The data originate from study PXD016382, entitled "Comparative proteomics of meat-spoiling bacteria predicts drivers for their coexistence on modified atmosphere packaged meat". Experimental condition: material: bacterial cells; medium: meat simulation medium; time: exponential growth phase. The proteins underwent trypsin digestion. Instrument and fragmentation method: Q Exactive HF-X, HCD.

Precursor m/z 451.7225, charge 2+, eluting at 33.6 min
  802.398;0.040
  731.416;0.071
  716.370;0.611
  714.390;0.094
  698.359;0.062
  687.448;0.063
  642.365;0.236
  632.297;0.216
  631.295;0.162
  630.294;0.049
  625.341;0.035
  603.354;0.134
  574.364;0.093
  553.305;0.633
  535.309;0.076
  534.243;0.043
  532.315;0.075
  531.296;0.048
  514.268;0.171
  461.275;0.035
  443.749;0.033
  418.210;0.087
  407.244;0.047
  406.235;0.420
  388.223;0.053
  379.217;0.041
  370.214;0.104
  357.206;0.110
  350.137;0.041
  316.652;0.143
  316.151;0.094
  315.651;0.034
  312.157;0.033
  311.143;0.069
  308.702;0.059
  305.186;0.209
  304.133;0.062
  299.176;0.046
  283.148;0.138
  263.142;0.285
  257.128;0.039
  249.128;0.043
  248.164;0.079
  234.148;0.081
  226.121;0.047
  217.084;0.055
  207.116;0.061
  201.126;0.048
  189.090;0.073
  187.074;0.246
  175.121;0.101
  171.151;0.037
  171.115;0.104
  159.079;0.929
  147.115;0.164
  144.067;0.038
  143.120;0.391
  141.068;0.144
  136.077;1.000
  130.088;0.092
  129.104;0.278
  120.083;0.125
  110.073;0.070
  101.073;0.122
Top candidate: DAYFTGTK - near certain, 99%
Modifications: none
Chemical formula: C41H59N9O14
Bonds covered: 6 of 7
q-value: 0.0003
Ion assignments: 120.083 imm F | 129.104 y1-18 | 130.088 y1-17 | 136.077 imm Y | 147.115 y1 | 159.079 a2 | 187.074 b2 | 248.164 y2 | 249.128 int(FT) | 283.148 int(YF-28) | 305.186 y3 | 311.143 int(YF) | 350.137 b3 | 388.223 y4-18 | 406.235 y4 | 553.305 y5 | 698.359 y6-18 | 716.370 y6